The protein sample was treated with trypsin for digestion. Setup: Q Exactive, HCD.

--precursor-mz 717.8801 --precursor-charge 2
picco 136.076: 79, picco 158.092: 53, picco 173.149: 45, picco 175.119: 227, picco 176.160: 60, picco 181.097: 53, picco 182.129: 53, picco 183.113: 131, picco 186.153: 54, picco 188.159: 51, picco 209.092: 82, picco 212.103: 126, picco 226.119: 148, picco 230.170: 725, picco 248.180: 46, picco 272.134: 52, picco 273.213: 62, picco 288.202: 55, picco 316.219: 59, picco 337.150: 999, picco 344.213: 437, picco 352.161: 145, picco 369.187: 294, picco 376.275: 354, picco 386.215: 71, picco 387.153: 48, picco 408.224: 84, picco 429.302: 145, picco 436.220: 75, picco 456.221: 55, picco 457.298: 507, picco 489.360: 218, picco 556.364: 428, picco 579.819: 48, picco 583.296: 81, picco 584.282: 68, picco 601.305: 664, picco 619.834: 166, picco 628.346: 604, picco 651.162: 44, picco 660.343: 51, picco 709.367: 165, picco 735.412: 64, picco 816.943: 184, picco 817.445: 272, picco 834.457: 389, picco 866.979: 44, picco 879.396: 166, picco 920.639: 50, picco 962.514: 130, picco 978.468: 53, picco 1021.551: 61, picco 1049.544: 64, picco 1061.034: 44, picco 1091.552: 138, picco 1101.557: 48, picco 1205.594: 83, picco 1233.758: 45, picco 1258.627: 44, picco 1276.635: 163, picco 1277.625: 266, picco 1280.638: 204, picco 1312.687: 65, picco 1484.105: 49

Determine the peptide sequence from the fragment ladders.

For the precursor at m/z 717.8801 in charge state 2+, the neutral mass is 1433.746 Da.

y series, reading in from the C-terminus, initial value water plus a proton (19.018):
y1 175.119: +156.101 = R
y3 386.215: +211.096 = a gap that could be N + P
y5 601.305: +215.090 = a gap that could be N + T, or Q + S
y7 879.396: +278.091 = a gap that could be D + Y, or F + M, or M + M(+15.99)
y8 978.468: +99.072 = V
y9 1091.552: +113.084 = L/I
The gap from the last y ion to the whole peptide (MH+) is 343.20, which corresponds to N with the terminal +229.16

b ladder, starting at 1.007 for a proton, read from the N-terminus:
b1 344.213: +343.206 = N with the terminal +229.16
b2 457.298: +113.085 = L/I
b3 556.364: +99.066 = V
b5 834.457: +278.093 = a gap that could be D + Y, or F + M, or M + M(+15.99)
b6 962.514: +128.057 = Q
b7 1049.544: +87.030 = S
Difference between MH+ less water and the last b ion: 367.20 = an open gap

Combined: (tmt)-NLV<gap 278.093>QS<gap 211.096>R. These steps give only the mass of each gap. I and L are not distinguished.

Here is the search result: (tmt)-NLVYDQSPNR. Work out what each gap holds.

278.093 = YD (calculated 278.090)
211.096 = PN (calculated 211.096)
The whole peptide comes to 1433.747 Da, against 1433.746 measured.

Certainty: confident
Identified fragments: 136.076 is imm(Y); 158.092 is y1-17; 175.119 is y1; 212.103 is int PN; 230.170 is whole tag; 272.134 is y2-17; 316.219 is a1; 344.213 is b1; 369.187 is y3-17; 386.215 is y3; 429.302 is a2; 456.221 is y4-17; 457.298 is b2; 556.364 is b3; 583.296 is y5-18; 584.282 is y5-17; 601.305 is y5; 709.367 is prec-17^2; 834.457 is b5; 879.396 is y7; 962.514 is b6; 978.468 is y8; 1021.551 is a7; 1049.544 is b7; 1091.552 is y9